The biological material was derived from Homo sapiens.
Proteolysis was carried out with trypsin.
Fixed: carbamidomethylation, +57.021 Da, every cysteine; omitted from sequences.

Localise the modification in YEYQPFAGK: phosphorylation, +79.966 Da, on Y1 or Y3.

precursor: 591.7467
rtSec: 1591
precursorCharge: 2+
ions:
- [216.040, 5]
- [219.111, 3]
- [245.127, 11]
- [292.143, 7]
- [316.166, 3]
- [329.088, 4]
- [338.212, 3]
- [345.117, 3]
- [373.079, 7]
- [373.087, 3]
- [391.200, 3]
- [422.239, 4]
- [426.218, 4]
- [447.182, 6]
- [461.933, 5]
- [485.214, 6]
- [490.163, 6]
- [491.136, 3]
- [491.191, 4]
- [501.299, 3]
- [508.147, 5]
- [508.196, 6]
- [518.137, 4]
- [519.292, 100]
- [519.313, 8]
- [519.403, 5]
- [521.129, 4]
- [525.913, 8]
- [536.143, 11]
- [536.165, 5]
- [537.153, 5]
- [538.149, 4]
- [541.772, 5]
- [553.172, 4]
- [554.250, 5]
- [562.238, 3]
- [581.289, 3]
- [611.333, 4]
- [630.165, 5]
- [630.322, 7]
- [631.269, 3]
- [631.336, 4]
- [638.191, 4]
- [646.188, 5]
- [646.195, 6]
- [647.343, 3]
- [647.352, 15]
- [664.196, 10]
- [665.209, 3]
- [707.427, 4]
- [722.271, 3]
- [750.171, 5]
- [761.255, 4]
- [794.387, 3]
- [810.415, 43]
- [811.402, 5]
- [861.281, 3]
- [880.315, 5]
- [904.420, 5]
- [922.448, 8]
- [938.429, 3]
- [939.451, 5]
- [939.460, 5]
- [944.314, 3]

Modification at Y1 explains b2 at 373.079, y7 at 810.415 and y8 at 939.460; modification at Y3 does not. Assigned site Y1: Y(ph)EYQPFAGK.

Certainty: almost certain, 99%
Peak assignments: 519.292 y5 | 810.415 y7 | 647.352 y6 | 536.143 b3 | 245.127 int(PF) | 664.196 b4 | 373.079 b2 | 630.322 y6-NH3 | 508.147 a3 | 646.188 b4-H2O | 216.040 a1 | 939.460 y8 | 422.239 y4 | 518.137 b3-H2O | 761.255 b5 | 316.166 int(PFA) | 219.111 int(FA)